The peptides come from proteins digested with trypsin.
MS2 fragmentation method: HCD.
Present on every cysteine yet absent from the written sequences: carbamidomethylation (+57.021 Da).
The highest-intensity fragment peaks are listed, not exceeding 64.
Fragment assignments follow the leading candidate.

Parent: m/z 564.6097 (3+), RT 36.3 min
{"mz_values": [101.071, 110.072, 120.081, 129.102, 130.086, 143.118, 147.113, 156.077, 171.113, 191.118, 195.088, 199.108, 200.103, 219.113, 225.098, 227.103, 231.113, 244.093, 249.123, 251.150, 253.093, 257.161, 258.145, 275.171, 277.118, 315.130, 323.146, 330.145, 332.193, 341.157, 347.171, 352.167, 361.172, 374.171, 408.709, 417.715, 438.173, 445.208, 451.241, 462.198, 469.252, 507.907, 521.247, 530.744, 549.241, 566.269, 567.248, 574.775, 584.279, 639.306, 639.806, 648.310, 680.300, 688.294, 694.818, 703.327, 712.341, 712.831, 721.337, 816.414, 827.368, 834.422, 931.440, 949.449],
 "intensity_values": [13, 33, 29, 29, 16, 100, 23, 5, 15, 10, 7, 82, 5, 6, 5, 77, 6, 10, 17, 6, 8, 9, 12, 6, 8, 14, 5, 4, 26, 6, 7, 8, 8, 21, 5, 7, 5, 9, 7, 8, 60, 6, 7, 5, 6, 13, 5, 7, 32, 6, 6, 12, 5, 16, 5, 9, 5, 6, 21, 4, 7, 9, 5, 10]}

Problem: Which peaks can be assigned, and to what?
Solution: 147.113 y1, 275.171 y2, 332.193 y3, 469.252 y4, 584.279 y5, 721.337 y6, 361.172 y6^2, 834.422 y7, 417.715 y7^2, 949.449 y8, 574.775 y10^2, 648.310 y11^2, 712.831 y12^2, 507.907 y13^3, 171.113 b2, 129.102 y1-18, 130.086 y1-17, 257.161 y2-18, 258.145 y2-17, 451.241 y4-18, 567.248 y5-17, 931.440 y8-18, 530.744 y9-17^2, 639.306 y11-18^2, 143.118 a2, 191.118 internal-FA-28, 195.088 internal-HG, 199.108 internal-PE-28, 200.103 internal-AQ, 219.113 internal-FA, 225.098 internal-HN[Deamidated]-28, 227.103 internal-PE, 244.093 internal-QD, 249.123 internal-EF-28, 251.150 internal-LH, 253.093 internal-HN[Deamidated], 277.118 internal-EF, 315.130 internal-AQD, 323.146 internal-HGQ, 347.171 internal-FAQ, 374.171 internal-PEF, 438.173 internal-N[Deamidated]HGQ, 445.208 internal-PEFA, 462.198 internal-FAQD, 688.294 internal-PEFAQD, 101.071 immonium Q, 110.072 immonium H, 120.081 immonium F, 639.806 y11-18^2 iso1

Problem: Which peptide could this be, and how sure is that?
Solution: GLPEFAQDLHN[Deamidated]HGQK (prob. 99%)